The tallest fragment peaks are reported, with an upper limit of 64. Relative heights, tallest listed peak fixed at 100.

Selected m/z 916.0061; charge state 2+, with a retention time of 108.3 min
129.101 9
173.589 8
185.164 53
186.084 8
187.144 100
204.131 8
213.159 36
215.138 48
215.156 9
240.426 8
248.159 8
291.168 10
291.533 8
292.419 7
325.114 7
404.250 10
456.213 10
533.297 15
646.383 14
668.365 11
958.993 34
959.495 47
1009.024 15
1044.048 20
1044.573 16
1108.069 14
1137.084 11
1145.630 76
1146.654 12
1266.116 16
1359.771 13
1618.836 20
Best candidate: LVGSDTITDLAVLEISGK
P(correct): 0.90
Could also be: nothing close
PTMs: none; Elemental formula: C80H139N19O29; Theoretical neutral mass: 1829.9986 Da; Share of listed intensity explained: 40%; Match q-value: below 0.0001; From protein: Serine protease Do-like HtrB (htrB, Q9R9I1); Observed mass: 1829.998 Da; Residues whose order the peaks leave open: L1-V2, G3-D5, T6-I7, T8-V12, G17-K18
Assigned peaks:
129.10 → y1-H2O
185.16 → a2
204.13 → y2
213.16 → b2
291.17 → y3
404.25 → y4
533.30 → y5
646.38 → y6
668.37 → b7-H2O
1145.63 → y11
1359.77 → y13
1618.84 → y16

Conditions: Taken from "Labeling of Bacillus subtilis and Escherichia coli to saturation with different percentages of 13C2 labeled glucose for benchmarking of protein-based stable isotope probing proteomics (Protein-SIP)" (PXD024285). Species listed for the study: Escherichia coli and Bacillus subtilis subsp. subtilis 6051-HGW. The sample: strain: ATCC 6051; material: cells; medium: Bacillus minimal medium with glucose; treatment: glucose-2-13C labeling; dose: 0% 13C2 glucose (natural abundance). Protease for the digest: trypsin. Note that the data were acquired on Q Exactive Plus with HCD fragmentation.